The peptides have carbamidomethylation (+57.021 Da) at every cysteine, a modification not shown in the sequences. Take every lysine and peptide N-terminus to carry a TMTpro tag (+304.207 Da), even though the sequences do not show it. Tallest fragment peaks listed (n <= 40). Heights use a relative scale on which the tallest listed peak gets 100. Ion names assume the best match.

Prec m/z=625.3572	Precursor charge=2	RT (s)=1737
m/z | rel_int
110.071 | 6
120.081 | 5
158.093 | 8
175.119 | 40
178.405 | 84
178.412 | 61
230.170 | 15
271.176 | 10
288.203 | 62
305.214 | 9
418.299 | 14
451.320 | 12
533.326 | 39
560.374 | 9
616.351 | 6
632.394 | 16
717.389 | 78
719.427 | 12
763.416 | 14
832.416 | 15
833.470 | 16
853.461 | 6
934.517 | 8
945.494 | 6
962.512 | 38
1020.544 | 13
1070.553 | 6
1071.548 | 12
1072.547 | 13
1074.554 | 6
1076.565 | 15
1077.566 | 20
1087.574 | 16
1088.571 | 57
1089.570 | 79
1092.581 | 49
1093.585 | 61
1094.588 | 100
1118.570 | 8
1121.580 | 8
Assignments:
  158.09 y1-17
  175.12 y1
  271.18 y2-17
  288.20 y2
  305.21 whole tag
  418.30 b1
  533.33 b2
  616.35 prec-18^2
  632.39 b3
  717.39 y6
  719.43 b4
  832.42 y7
  833.47 b5
  934.52 a6
  962.51 b6
Best hit: LDVSNELR 0.99
PTMs: only the fixed ones
Monoisotopic mass: 1248.6999 Da
Precursor mass error: -0.0 ppm
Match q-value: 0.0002
Protein match: Retinoblastoma-like protein 1 (RBL1, P28749)
Location: 810-817
Observed mass: 1248.700 Da

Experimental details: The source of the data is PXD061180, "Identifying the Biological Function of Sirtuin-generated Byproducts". Sample from Homo sapiens. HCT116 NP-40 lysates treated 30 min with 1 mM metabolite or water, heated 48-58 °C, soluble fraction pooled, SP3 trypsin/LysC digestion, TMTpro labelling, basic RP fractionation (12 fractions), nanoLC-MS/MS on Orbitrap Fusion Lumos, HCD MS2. Sample details: strain: HCT116; material: cell lysate; extract: soluble fraction after 48-58 °C heat gradient; multiplexed treatments: water control, O-acetyl-ADP-ribose, ADP-ribose, nicotinamide, NAD, AMP (1 mM each). Digestion protease: trypsin. Acquisition: HCD on Orbitrap Fusion Lumos.